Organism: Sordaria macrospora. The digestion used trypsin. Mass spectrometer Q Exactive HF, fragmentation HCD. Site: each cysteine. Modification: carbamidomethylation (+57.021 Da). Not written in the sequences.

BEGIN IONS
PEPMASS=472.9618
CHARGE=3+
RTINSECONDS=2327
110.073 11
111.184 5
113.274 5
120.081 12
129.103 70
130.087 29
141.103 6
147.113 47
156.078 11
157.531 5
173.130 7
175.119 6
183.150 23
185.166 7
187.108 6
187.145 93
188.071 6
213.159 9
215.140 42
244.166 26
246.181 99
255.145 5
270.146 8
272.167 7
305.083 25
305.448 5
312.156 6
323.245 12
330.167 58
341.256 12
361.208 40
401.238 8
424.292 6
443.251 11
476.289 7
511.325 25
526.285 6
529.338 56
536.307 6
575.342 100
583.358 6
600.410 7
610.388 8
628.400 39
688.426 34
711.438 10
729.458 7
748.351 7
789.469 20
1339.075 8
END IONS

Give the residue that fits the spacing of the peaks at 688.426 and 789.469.
It works out to 101.043, which fits threonine (T) (residue mass 101.048).

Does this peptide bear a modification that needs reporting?
None.

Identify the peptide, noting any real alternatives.
  KLVTSVTLTLDVK, very strong, 99%

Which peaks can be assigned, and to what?
y1 147.11
y2 246.18
y3 361.21
y5 575.34
y6 688.43
y7 789.47
b3 341.26
b5 529.34
b6 628.40
b7 729.46
y1-H2O 129.10
y1-NH3 130.09
b3-H2O 323.25
b4-H2O 424.29
b5-H2O 511.33
b6-H2O 610.39
b7-H2O 711.44
a6 600.41
internal LV-CO 185.17
internal SV 187.11
internal TL-CO 187.15
internal LV 213.16
internal TL 215.14
internal TLD-H2O 312.16
internal TLD 330.17
internal LVTS 401.24
internal LTLD 443.25

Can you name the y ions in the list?
y1, y2, y3, y5, y6 and y7.

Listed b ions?
b3, b5, b6 and b7.